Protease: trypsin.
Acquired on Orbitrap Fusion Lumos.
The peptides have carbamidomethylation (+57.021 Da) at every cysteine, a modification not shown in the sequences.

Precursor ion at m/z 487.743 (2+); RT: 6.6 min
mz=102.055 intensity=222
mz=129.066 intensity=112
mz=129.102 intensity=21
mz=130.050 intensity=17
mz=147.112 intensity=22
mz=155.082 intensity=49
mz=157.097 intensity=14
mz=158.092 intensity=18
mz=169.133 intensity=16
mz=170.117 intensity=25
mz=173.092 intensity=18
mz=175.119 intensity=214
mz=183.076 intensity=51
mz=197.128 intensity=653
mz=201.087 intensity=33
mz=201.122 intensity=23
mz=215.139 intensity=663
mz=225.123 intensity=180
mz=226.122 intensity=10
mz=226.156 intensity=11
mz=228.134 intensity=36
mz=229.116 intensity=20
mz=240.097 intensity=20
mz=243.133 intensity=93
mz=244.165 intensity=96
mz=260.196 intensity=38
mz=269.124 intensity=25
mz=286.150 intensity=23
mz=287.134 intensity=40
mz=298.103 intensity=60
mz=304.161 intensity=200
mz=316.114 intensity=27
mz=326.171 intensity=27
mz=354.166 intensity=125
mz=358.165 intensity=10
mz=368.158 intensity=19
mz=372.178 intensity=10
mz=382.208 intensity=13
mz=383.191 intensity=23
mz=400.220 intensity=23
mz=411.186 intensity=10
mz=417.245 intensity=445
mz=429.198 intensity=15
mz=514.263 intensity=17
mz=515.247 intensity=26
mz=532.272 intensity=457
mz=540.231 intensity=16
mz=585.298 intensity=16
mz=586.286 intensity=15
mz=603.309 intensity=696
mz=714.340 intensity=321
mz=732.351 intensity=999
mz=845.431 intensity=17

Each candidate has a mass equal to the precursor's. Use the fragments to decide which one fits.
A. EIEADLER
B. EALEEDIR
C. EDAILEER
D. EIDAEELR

Candidate A.

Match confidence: 0.99
Peak assignments: 732.351 y6+, 603.309 y5+, 215.139 a2+, 532.272 y4+, 417.245 y3+, 714.340 y6-H2O+, 102.055 a1+, 175.119 y1+, 304.161 y2+, 225.123 b2-H2O+, 354.166 b3-H2O+, 243.133 b2+, 298.103 internal-EAD-H2O, 183.076 internal-EA-H2O, 287.134 y2-NH3+, 201.087 internal-EA, 316.114 internal-EAD, 515.247 y4-NH3+, 400.220 y3-NH3+, 286.150 y2-H2O+, 201.122 internal-DL-CO, 229.116 internal-DL, 173.092 internal-EA-CO, 158.092 y1-NH3+, 514.263 y4-H2O+, 845.431 y7+, 540.231 b5-H2O+, 585.298 y5-H2O+, 586.286 y5-NH3+, 429.198 internal-IEAD, 372.178 b3+, 358.165 y6-NH3++